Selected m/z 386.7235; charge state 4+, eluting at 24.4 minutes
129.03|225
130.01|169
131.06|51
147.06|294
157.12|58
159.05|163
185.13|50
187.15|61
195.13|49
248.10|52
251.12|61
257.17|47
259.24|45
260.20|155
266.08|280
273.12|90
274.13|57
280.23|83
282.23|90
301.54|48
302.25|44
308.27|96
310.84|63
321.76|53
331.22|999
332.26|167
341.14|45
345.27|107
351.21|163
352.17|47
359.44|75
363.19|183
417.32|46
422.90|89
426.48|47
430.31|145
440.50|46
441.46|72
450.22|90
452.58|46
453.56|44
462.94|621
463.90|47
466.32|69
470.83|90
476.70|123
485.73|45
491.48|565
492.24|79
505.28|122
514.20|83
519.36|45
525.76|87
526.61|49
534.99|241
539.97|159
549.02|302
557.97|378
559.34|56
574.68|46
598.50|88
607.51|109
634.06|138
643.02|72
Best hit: AGHLPSGPRPGSVAIK
Probability correct: 0.99
Chemical formula: C68H114N22O19; Precursor error: +1.2 ppm; Matched intensity: 59%; Backbone bonds with an ion: 10 of 15; Residues the ladder does not order: A1-G2, L4-P5, P8-G11
Explained peaks:
- 129.03: b2
- 147.06: y1
- 248.10: b3-H2O
- 260.20: y2
- 266.08: b3
- 282.23: b6 2+
- 331.22: y3
- 430.31: y4
- 462.94: y9 2+
- 491.48: y10 2+
- 505.28: b11-H2O 2+
- 514.20: b11 2+
- 534.99: y11 2+
- 549.02: b12-H2O 2+
- 557.97: b12 2+
- 598.50: b13-H2O 2+
- 607.51: b13 2+
- 634.06: b14-H2O 2+
- 643.02: b14 2+

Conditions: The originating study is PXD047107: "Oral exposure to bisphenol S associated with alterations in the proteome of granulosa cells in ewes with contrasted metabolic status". The biological source of the sample is Ovis aries. Experimental condition: strain: Ile-de-France; material: granulosa cells from preovulatory follicles; fraction: gel band 1. The digest was prepared with trypsin. Spectra were acquired on LTQ Orbitrap Velos. MS2 resolution: low (0.5 m/z tolerance).